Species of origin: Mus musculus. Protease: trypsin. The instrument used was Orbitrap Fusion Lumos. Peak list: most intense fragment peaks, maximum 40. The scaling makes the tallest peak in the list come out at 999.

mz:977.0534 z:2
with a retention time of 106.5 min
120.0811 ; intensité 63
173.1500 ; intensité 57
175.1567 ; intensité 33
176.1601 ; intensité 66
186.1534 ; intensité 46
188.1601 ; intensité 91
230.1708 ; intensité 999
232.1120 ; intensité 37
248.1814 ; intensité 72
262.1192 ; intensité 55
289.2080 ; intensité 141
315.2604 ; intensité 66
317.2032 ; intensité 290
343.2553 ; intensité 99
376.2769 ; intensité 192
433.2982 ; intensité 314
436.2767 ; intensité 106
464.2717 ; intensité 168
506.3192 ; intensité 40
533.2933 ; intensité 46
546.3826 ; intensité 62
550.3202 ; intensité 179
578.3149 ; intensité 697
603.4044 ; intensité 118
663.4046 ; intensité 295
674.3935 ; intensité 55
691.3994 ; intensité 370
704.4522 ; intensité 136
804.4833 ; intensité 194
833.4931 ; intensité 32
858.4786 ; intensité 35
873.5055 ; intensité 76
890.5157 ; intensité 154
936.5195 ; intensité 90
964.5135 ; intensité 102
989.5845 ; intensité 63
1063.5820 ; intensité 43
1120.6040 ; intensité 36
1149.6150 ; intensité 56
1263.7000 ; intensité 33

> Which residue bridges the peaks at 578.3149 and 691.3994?
Subtraction gives 113.0845, which matches the residue mass of leucine or isoleucine (L/I) (113.0841).

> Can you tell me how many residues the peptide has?
It has 14 residues.

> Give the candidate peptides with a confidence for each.
[+229.1629]-SFNILC[+57.0215]VGETGIGK[+229.1629]
Reliability: 99%

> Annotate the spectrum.
ion	m/z
y1 +K[+229.1629]	376.2769
y2 +G	433.2982
y3 +I	546.3826
y4 +G	603.4044
y5 +T	704.4522
y6 +E	833.4931
y7 +G	890.5157
y8 +V	989.5845
y9 +C[+57.0215]	1149.6150
b1 +[+229.1629]-S	317.2032
b2 +F	464.2717
b3 +N	578.3149
b4 +I	691.3994
b5 +L	804.4833
b6 +C[+57.0215]	964.5135
b7 +V	1063.5820
b8 +G	1120.6040
a1	289.2080
a2	436.2767
a3	550.3202
a4	663.4046
a6	936.5195
internal-FN	262.1192
imm F	120.0811
intact tag	230.1708